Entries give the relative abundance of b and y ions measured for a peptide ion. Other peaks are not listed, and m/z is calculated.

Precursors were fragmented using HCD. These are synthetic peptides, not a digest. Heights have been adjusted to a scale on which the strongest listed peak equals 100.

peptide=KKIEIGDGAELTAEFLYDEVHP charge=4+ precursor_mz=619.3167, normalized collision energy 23
    116.071;9 [y(1)]
    129.102;13 [b(2)++]
    253.130;7 [y(2)]
    380.169;19 [y(6)++]
    436.711;6 [y(7)++]
    485.928;8 [b(14)+++]
    510.245;11 [y(8)++]
    534.951;5 [b(15)+++]
    596.267;29 [y(5)]
    628.348;15 [b(12)++]
    663.867;22 [b(13)++]
    728.388;100 [b(14)++]
    759.331;62 [y(6)]
    801.922;83 [b(15)++]
    858.464;38 [b(16)++]
    872.415;19 [y(7)]
    1019.483;9 [y(8)]

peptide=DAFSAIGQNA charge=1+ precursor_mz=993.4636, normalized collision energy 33
    187.071;39 [b(2)]
    204.098;48 [y(2)]
    332.156;25 [y(3)]
    334.140;69 [b(3)]
    389.178;20 [y(4)]
    421.172;43 [b(4)]
    492.209;100 [b(5)]
    502.262;24 [y(5)]
    573.299;4 [y(6)]
    605.293;25 [b(6)]
    662.314;6 [b(7)]

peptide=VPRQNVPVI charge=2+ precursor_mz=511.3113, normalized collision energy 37
    132.102;12 [y(1)]
    197.128;51 [b(2)]
    231.170;8 [y(2)]
    241.148;1 [b(4)++]
    298.169;27 [b(5)++]
    328.223;22 [y(3)]
    347.703;12 [b(6)++]
    353.230;5 [b(3)]
    396.230;8 [b(7)++]
    427.292;1 [y(4)]
    481.288;4 [b(4)]
    595.331;100 [b(5)]
    694.399;77 [b(6)]
    791.452;5 [b(7)]
    825.494;2 [y(7)]
    890.521;10 [b(8)]
    922.547;5 [y(8)]

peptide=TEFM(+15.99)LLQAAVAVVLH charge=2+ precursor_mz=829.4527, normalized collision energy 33
    156.077;100 [y(1)]
    231.098;26 [b(2)]
    269.161;42 [y(2)]
    368.229;19 [y(3)]
    378.166;22 [b(3)]
    467.298;11 [y(4)]
    525.201;18 [b(4)]
    538.335;10 [y(5)]
    637.403;10 [y(6)]
    638.285;8 [b(5)]
    708.440;7 [y(7)]
    779.477;12 [y(8)]
    907.536;13 [y(9)]
    1020.620;10 [y(10)]
    1133.704;8 [y(11)]

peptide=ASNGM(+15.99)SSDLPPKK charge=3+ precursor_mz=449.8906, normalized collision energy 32
    147.113;26 [y(1)]
    159.076;14 [b(2)]
    235.160;17 [y(4)++]
    275.208;11 [y(2)]
    372.261;25 [y(3)]
    469.313;100 [y(4)]
    509.766;4 [y(9)++]
    582.397;19 [y(5)]
    595.298;4 [y(11)++]
    697.424;5 [y(6)]
    784.456;11 [y(7)]
    871.488;15 [y(8)]

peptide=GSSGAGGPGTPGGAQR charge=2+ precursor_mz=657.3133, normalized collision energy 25
    175.119;7 [y(1)]
    360.151;9 [b(5)]
    474.194;10 [b(7)]
    541.771;12 [y(13)++]
    585.310;100 [y(6)]
    686.358;9 [y(7)]
    729.316;20 [b(10)]
    840.432;54 [y(9)]
    897.454;27 [y(10)]
    954.475;39 [y(11)]

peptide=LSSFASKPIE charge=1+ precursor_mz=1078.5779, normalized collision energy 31
    201.123;21 [b(2)]
    261.145;4 [y(2)]
    288.155;15 [b(3)]
    358.197;100 [y(3)]
    435.224;28 [b(4)]
    486.292;82 [y(4)]
    506.261;74 [b(5)]
    573.324;44 [y(5)]
    593.293;40 [b(6)]
    644.361;24 [y(6)]
    721.388;87 [b(7)]
    791.430;8 [y(7)]
    818.441;28 [b(8)]
    878.462;7 [y(8)]
    931.525;28 [b(9)]

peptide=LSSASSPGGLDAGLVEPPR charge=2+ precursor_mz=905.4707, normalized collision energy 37
    175.119;19 [y(1)]
    201.123;11 [b(2)]
    272.172;4 [y(2)]
    288.155;6 [b(3)]
    359.193;3 [b(4)]
    369.224;100 [y(3)]
    498.267;11 [y(4)]
    597.336;9 [y(5)]
    639.346;8 [y(13)++]
    710.420;4 [y(6)]
    767.441;20 [y(7)]
    838.478;55 [y(8)]
    953.505;26 [y(9)]
    1066.589;6 [y(10)]
    1123.611;13 [y(11)]
    1180.632;21 [y(12)]
    1277.685;96 [y(13)]
    1364.717;15 [y(14)]
    1451.749;13 [y(15)]

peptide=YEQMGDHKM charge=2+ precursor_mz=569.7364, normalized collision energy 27
    150.058;4 [y(1)]
    278.153;23 [y(2)]
    293.113;100 [b(2)]
    415.212;37 [y(3)]
    421.172;65 [b(3)]
    423.683;33 [y(7)++]
    488.205;45 [y(8)++]
    530.239;8 [y(4)]
    552.212;18 [b(4)]
    587.261;73 [y(5)]
    718.301;93 [y(6)]
    846.360;100 [y(7)]
    861.320;11 [b(7)]
    975.402;39 [y(8)]
    989.415;6 [b(8)]

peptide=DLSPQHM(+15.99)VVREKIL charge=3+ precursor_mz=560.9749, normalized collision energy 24
    132.102;9 [y(1)]
    229.118;40 [b(2)]
    245.186;5 [y(2)]
    316.150;23 [b(3)]
    428.784;1 [y(7)++]
    502.302;2 [y(8)++]
    570.832;12 [y(9)++]
    634.861;4 [y(10)++]
    658.425;1 [y(5)]
    683.387;100 [y(11)++]
    718.869;15 [b(12)++]
    726.903;87 [y(12)++]
    757.493;1 [y(6)]
    775.411;13 [b(13)++]